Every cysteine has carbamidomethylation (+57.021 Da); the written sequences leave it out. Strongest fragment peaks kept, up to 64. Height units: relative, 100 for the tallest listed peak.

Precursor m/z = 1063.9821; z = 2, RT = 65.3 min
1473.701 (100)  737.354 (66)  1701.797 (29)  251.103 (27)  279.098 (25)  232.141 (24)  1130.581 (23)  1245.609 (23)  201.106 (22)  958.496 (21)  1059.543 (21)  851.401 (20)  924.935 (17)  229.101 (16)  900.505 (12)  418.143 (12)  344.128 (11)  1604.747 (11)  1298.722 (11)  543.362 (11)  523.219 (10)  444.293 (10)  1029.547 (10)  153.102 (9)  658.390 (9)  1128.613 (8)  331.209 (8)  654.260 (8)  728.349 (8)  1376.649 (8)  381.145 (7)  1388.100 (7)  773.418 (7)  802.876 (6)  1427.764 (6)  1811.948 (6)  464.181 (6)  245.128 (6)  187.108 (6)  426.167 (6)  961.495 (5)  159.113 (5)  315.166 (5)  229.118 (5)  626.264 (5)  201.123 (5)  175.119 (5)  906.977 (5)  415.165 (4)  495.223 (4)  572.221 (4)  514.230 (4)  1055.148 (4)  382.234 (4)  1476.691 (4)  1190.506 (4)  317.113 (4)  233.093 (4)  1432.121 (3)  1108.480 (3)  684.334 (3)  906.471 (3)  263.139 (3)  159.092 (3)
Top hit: N[Deamidated]YFPMPMDATGQDDVLVGR
Chance of being right: 0.95
Monoisotopic mass: 2125.9449 Da; Matched intensity: 77%; Cleavages seen: 16 of 18; Protein's organism: Synechocystis sp.; Neutral mass: 2125.950 Da; Order taken from the database: N1-Y2, G11-Q12
Peak identities:
1473.701 (100) [y14]  737.354 (66) [y14^2]  1701.797 (29) [y16]  251.103 (27) [a2]  279.098 (25) [b2]  232.141 (24) [y2]  1130.581 (23) [y11]  1245.609 (23) [y12]  201.106 (22) [internal PM-28]  958.496 (21) [y9]  1059.543 (21) [y10]  851.401 (20) [y16^2]  924.935 (17) [y17^2]  229.101 (16) [internal PM]  900.505 (12) [n/a]  418.143 (12) [n/a]  344.128 (11) [internal PMD]  1604.747 (11) [y15]  1298.722 (11) [n/a]  543.362 (11) [y5]  523.219 (10) [b4]  444.293 (10) [y4]  1029.547 (10) [n/a]  153.102 (9) [n/a]  658.390 (9) [y6]  1128.613 (8) [n/a]  331.209 (8) [y3]  654.260 (8) [b5]  728.349 (8) [y14-18^2]  1376.649 (8) [y13]  381.145 (7) [n/a]  1388.100 (7) [n/a]  773.418 (7) [y7]  802.876 (6) [y15^2]  1427.764 (6) [n/a]  1811.948 (6) [n/a]  464.181 (6) [n/a]  245.128 (6) [internal FP]  187.108 (6) [n/a]  426.167 (6) [b3]  961.495 (5) [n/a]  159.113 (5) [n/a]  315.166 (5) [n/a]  229.118 (5) [n/a]  626.264 (5) [a5]  201.123 (5) [n/a]  175.119 (5) [y1]  906.977 (5) [n/a]  415.165 (4) [internal PMDA]  495.223 (4) [a4]  572.221 (4) [internal PMPMD]  514.230 (4) [n/a]  1055.148 (4) [n/a]  382.234 (4) [n/a]  1476.691 (4) [n/a]  1190.506 (4) [n/a]  317.113 (4) [n/a]  233.093 (4) [n/a]  1432.121 (3) [n/a]  1108.480 (3) [n/a]  684.334 (3) [n/a]  906.471 (3) [n/a]  263.139 (3) [n/a]  159.092 (3) [n/a]

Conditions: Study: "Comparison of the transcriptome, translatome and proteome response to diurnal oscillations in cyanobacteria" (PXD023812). Derived from Synechocystis sp. PCC 6803 substr. GT-I. Experimental condition: strain: PCC 6803 substrain GT-I; material: cells; medium: BG-11; setting: turbidostat photobioreactor, artificial day-night light regime, 7% CO2. Proteolytic enzyme: trypsin. Spectra were recorded on Q Exactive HF using HCD fragmentation.